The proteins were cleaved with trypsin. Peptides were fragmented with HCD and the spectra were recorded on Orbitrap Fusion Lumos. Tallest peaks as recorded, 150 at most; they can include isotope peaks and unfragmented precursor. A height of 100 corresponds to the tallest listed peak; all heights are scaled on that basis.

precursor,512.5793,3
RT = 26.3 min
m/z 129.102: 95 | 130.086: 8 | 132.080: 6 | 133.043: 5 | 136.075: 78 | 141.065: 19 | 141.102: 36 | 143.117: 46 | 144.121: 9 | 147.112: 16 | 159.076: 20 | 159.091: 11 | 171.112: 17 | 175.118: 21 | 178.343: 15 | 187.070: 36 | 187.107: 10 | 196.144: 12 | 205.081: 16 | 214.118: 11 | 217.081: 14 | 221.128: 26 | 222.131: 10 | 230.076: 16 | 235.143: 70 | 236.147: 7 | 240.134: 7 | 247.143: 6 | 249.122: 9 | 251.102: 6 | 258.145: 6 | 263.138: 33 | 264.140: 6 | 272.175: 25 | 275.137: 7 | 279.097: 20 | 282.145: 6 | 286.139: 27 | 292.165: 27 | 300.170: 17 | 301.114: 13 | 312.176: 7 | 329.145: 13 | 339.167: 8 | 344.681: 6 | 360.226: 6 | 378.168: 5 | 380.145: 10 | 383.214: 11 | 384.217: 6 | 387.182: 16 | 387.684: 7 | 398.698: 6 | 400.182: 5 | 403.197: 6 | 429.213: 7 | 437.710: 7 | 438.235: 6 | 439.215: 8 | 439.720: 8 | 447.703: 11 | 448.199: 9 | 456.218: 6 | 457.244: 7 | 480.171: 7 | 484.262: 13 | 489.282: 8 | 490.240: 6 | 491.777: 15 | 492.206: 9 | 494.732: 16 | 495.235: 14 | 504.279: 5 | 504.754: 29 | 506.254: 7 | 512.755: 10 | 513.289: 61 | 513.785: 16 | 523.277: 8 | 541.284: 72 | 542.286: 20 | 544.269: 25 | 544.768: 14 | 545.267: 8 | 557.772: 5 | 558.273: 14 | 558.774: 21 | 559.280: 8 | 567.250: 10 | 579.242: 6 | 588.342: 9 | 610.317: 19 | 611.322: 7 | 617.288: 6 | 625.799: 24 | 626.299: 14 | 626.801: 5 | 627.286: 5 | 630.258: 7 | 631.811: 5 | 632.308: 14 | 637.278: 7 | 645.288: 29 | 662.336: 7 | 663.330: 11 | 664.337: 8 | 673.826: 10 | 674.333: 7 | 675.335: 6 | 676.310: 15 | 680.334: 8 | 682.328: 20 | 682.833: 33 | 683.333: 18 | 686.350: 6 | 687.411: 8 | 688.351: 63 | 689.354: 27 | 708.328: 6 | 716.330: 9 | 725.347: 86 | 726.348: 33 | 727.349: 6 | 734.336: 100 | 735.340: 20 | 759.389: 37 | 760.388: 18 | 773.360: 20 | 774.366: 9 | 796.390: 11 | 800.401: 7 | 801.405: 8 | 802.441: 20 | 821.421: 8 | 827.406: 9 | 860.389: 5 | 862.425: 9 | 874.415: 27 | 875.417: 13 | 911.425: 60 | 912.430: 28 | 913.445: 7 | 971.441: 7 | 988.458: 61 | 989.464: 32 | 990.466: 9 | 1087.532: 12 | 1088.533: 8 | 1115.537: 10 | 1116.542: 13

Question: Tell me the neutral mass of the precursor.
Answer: From (m/z − 1.00728) × 3 we get 1534.716 Da.

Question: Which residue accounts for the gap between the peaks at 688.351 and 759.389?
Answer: For a gap of 71.038, the match is alanine (A), with residue mass 71.037.

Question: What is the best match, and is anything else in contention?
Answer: ADVYVNDAFGTAHR
Confidence: 99%

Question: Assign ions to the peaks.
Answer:
136.075,Imm-Y
159.076,a2
175.118,y1
187.070,b2
258.145,a3
286.139,b3
301.114,int(NDA)
312.176,y2
329.145,int(VND)
344.681,y6++
378.168,int(DVY)
383.214,y3
384.217,y3 isotope
400.182,int(VNDA)
437.710,y8++
484.262,y4
492.206,int(YVND)
494.732,y9++
495.235,y9++ isotope
523.277,y5-H2O
541.284,y5
542.286,y5 isotope
544.269,y10++
544.768,y10++ isotope
545.267,y10++ 2nd isotope
617.288,y11-NH3++
625.799,y11++
626.299,y11++ isotope
626.801,y11++ 2nd isotope
645.288,b6-NH3
688.351,y6
689.354,y6 isotope
759.389,y7
760.388,y7 isotope
874.415,y8
875.417,y8 isotope
988.458,y9
989.464,y9 isotope
990.466,y9 2nd isotope
1087.532,y10
1088.533,y10 isotope

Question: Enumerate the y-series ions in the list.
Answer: y1, y2, y3, y4, y5, y6, y7, y8, y9, y10 and y11.

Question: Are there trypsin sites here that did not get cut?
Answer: No site was missed.

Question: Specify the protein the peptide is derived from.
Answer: Phosphoglycerate kinase 3, cytosolic (PGK3, Q9SAJ4), residues 142 to 155 (shared; other genes: 1).

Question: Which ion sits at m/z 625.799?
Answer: Assignment for m/z 625.799: y11++, i.e. the last 11 residues (YVNDAFGTAHR), charge 2+.